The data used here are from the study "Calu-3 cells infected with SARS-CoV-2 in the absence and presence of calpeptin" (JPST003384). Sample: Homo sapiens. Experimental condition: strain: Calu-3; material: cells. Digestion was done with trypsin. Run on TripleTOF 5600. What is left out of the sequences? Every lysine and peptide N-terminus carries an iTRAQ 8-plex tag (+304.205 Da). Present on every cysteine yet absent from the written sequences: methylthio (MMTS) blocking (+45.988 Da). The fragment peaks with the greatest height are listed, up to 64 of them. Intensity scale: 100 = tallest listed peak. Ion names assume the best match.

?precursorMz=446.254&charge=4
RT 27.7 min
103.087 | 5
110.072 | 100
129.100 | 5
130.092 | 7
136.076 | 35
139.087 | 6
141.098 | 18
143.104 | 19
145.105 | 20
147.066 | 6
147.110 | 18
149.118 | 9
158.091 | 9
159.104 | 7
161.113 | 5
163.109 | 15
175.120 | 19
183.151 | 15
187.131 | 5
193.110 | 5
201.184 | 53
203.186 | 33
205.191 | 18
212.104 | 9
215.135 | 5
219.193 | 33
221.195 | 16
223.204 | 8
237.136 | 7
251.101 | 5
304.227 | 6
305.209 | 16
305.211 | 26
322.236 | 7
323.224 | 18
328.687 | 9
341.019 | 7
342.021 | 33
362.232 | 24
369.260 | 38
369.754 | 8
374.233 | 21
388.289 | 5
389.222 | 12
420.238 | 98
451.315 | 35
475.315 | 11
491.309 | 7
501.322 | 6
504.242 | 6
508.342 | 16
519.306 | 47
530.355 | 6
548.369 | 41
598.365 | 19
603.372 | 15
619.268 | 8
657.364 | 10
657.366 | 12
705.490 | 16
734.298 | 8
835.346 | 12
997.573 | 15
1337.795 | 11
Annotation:
175.12,y1+ +R
504.24,y4+ +DVD
619.27,y5+ +D
734.30,y6+ +D
835.35,y7+ +T
369.26,b1++ +K
158.09,y1-NH3+
305.21,cleaved tag
Proposed peptide: KPITDDDVDR [0.90]
Modified residues: only the fixed ones
Theoretical neutral mass: 1780.9781 Da
Explained intensity: 11%
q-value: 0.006
From protein: Coatomer subunit beta (COPB1, P53618)
Residues: 603-612
Organism: Homo sapiens
Order not fixed by the main ion series: P2-I3, D7-D9